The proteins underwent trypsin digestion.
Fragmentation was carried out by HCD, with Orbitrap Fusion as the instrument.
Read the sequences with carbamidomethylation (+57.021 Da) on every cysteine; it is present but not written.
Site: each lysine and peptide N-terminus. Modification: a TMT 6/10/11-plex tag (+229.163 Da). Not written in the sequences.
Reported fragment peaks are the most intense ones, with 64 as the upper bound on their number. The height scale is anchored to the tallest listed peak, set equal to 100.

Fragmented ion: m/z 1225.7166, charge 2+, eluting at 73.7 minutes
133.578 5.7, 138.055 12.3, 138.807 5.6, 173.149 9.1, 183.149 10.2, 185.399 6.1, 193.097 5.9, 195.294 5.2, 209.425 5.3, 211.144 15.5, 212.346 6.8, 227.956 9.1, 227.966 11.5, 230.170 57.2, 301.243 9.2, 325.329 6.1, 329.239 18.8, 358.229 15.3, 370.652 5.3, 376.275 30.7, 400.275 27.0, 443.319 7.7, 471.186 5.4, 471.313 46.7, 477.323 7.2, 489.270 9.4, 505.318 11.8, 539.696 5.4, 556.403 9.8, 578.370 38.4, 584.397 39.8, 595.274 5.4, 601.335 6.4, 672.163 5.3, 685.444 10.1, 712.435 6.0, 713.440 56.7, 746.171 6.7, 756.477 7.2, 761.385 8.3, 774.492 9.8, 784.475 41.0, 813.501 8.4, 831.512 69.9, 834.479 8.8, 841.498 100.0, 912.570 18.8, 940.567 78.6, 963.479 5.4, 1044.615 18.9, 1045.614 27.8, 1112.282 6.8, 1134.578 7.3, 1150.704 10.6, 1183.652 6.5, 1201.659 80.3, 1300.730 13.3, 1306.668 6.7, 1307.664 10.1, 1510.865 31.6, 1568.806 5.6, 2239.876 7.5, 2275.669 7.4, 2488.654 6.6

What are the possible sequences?
1) VAAIEAGVPIVPGTDGPVTTK | very high, 99%

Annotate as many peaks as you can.
int(PI-CO) 183.15
int(PI) 211.14
whole tag 230.17
a1 301.24
b1 329.24
y1 376.28
b2 400.28
a3 443.32
b3 471.31
y2 477.32
a4 556.40
y3 578.37
b4 584.40
y10²⁺ 601.34
a5 685.44
b5 713.44
y5-H2O 756.48
y5 774.49
b6 784.48
y6-H2O 813.50
y6 831.51
b7 841.50
a8 912.57
b8 940.57
b10 1150.70
y10-H2O 1183.65
y10 1201.66
y11 1300.73
y13 1510.87

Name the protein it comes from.
Pyruvate carboxylase (Pcb, Q0E9E2), residues 159 to 179.

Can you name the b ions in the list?
b1, b2, b3, b4, b5, b6, b7, b8 and b10.

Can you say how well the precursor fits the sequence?
From the calculated m/z, 1225.7172, an error of -0.5 ppm follows.